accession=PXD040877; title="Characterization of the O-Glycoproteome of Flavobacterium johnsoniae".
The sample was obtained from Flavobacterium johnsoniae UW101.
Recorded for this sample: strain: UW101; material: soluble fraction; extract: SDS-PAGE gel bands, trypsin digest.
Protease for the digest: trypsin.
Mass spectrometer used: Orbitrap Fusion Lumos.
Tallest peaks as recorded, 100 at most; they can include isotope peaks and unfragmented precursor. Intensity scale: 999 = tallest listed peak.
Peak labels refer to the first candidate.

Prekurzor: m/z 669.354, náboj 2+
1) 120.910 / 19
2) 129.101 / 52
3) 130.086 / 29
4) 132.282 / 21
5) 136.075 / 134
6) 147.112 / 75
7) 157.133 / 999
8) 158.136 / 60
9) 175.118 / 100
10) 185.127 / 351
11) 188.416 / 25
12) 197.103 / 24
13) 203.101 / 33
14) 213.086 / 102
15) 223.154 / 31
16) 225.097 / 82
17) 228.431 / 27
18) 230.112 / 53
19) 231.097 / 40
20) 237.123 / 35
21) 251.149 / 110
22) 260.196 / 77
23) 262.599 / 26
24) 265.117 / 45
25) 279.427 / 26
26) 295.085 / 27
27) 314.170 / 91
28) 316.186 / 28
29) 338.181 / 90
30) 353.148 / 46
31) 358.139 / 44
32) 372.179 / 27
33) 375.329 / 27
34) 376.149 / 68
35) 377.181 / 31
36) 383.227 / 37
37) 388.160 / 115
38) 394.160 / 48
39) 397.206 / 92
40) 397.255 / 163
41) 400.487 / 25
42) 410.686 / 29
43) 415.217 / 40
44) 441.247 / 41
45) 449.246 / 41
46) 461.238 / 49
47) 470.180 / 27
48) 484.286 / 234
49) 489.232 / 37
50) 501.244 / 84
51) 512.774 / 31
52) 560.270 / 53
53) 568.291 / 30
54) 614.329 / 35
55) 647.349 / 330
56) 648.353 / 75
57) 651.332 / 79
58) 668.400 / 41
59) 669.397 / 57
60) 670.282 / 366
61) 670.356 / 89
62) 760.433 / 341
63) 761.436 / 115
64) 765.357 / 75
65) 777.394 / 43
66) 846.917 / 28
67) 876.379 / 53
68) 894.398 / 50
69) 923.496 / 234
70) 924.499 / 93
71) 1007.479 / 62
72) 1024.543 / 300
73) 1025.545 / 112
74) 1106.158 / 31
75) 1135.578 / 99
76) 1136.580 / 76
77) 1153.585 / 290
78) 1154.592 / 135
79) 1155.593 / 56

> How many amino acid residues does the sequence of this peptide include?
It has 11 residues.

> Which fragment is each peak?
147.112 y1 +K
260.196 y2 +L
397.255 y3 +H
484.286 y4 +S
647.349 y5 +Y
760.433 y6 +I
923.496 y7 +Y
1024.543 y8 +T
512.774 y8 2+
1153.585 y9 +E
185.127 b2 +AI
314.170 b3 +E
415.217 b4 +T
129.101 y1-H2O
130.086 y1-NH3
1135.578 y9-H2O
568.291 y9-H2O 2+
397.206 b4-H2O
560.270 b5-H2O
157.133 a2
197.103 internal SH-CO
203.101 internal ET-CO
213.086 internal ET-H2O
223.154 internal HL-CO
225.097 internal SH
231.097 internal ET
237.123 internal TY-CO
251.149 internal HL
265.117 internal TY
338.181 internal SHL
376.149 internal ETY-H2O
388.160 internal YSH
394.160 internal ETY
501.244 internal IYSH
136.075 immonium Y
158.136 a2 isotope
648.353 y5 isotope
761.436 y6 isotope
924.499 y7 isotope
1025.545 y8 isotope
1136.580 y9-H2O isotope
1154.592 y9 isotope
1155.593 y9 2nd isotope

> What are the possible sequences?
AIETYIYSHLK
Posterior probability: 99%

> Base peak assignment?
The ion observed at m/z 157.133 is a2. It represents the first 2 residues (AI), charge 1+, minus CO.